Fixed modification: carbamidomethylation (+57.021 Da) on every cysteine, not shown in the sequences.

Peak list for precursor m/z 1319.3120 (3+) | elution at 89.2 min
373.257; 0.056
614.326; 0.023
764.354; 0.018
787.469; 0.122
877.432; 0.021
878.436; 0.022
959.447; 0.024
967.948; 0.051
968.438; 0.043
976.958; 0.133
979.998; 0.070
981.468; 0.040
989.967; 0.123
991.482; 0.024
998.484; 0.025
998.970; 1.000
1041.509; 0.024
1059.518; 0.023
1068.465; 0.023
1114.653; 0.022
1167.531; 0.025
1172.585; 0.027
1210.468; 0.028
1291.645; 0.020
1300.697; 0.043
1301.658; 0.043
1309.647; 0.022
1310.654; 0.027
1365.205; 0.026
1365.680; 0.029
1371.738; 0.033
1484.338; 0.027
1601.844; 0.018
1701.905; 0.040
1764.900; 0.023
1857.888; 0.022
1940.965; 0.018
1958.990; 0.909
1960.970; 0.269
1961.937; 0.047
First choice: LKTEPEEVSIEDSAQSDLKEVMVLN[+0.9840]ATESFVYEPK (prob. 40%); else LKTEPEEVSIEDSAQ[+0.9840]SDLKEVMVLNATESFVYEPK (prob. 5%); else something else (prob. 55%)
These differ only in where the modification sits.
Measured neutral mass: 3954.914 Da
Fragment assignments under the best match: y8-NH3 at 981.468; y8 at 998.484; b19-H2O^2 at 1041.509; y33^2 at 1857.888

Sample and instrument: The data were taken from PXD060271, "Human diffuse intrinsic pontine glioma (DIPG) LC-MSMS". The origin of the sample is Homo sapiens. The study examines how H3.3K27M oncohistones drive CREB5/ID1 expression to sustain stem-like states in diffuse intrinsic pontine glioma (DIPG) cells, and how CREB5 works with the chromatin remodeler BRG1. This dataset is an anti-Flag immunoprecipitation mass spectrometry experiment in DIPG cells, comparing a Flag-tagged bait with an empty vector control. Sample conditions: material: cells; extract: anti-Flag immunoprecipitation. Cleaved with trypsin. Spectra from Q Exactive HF, fragmentation method HCD.